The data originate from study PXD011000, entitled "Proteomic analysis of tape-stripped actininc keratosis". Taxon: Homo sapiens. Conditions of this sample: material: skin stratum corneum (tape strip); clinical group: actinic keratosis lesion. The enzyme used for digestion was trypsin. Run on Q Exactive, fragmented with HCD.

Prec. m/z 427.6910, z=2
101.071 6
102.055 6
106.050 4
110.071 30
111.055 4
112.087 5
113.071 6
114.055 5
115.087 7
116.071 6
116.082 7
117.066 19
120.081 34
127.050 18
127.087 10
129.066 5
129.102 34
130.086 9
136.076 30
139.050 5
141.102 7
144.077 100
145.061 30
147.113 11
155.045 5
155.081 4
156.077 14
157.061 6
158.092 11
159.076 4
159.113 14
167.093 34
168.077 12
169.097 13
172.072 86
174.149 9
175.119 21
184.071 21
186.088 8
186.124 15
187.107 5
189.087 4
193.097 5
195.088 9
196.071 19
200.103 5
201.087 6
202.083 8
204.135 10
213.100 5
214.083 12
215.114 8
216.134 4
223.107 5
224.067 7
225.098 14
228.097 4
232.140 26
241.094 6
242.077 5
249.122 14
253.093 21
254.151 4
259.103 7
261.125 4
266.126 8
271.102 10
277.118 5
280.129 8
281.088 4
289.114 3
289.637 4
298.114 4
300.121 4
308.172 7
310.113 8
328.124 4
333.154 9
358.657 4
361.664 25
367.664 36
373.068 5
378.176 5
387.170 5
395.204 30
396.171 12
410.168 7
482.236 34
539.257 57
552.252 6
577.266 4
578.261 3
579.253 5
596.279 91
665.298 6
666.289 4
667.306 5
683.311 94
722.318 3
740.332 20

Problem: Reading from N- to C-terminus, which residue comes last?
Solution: Arginine, i.e. R.

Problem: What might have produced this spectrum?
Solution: [+57.0215]-GGSGGSYGR 90%

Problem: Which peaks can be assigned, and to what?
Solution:
m/z 112.087: imm(R-NH3)
m/z 117.066: int GS-CO
m/z 127.050: int GS-H2O
m/z 136.076: imm(Y)
m/z 144.077: a2+
m/z 145.061: int GS
m/z 158.092: y1-NH3+
m/z 172.072: b2+
m/z 175.119: y1+
m/z 184.071: int GSG-H2O
m/z 202.083: int GSG
m/z 215.114: y2-NH3+
m/z 232.140: y2+
m/z 241.094: b3-H2O+
m/z 259.103: b3+
m/z 261.125: y5-H2O++
m/z 289.114: int SGGS
m/z 289.637: y6-H2O++
m/z 298.114: b4-H2O+
m/z 333.154: y7-H2O++
m/z 361.664: y8-H2O++
m/z 378.176: y3-NH3+
m/z 395.204: y3+
m/z 482.236: y4+
m/z 539.257: y5+
m/z 579.253: y6-NH3+
m/z 596.279: y6+
m/z 665.298: y7-H2O+
m/z 666.289: y7-NH3+
m/z 683.311: y7+
m/z 722.318: y8-H2O+
m/z 740.332: y8+

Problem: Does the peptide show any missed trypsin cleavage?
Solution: Zero.

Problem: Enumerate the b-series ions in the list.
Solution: b2 and b3.

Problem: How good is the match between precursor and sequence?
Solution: Calculation gives m/z 427.6912, hence an error of -0.5 ppm.

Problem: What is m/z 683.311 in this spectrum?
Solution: The signal at m/z 683.311 corresponds to y7+, namely the last 7 residues (SGGSYGR), charge 1+.